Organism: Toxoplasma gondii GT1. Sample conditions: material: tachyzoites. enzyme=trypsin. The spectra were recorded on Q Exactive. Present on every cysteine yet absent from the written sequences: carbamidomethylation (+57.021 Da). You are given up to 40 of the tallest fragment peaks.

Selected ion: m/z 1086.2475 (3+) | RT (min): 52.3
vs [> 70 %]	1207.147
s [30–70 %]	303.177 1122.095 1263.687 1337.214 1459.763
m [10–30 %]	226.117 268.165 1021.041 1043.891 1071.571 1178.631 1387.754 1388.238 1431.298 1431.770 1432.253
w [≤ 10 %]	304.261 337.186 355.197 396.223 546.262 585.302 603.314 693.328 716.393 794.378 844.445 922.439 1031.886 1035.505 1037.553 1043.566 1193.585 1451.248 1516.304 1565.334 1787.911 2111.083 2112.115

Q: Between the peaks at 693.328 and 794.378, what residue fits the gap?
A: They sit 101.050 apart, and that matches threonine (T) (residue mass 101.048).

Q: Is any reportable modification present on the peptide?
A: No, there is none to report.

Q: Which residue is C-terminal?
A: Arginine, written R.

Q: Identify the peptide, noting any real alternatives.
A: GAPLGSTFIGLTTPRPPLSSLSALQTFGADQR (99%)

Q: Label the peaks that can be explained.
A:
ion	m/z
y2	303.177
y5	546.262
y6	693.328
y7	794.378
y8	922.439
y9	1035.505
y11	1193.585
y17	1787.911
y19^2+	1021.041
y20^2+	1071.571
y21^2+	1122.095
y22^2+	1178.631
y23^2+	1207.147
y24^2+	1263.687
y25^2+	1337.214
y26^2+	1387.754
y28^2+	1459.763
y29^2+	1516.304
y30^3+	1043.566
b3	226.117
b5	396.223
b9	844.445
y28-NH3^2+	1451.248
int(PLG)	268.165
int(PLGS)	355.197
int(PLGSTF)	603.314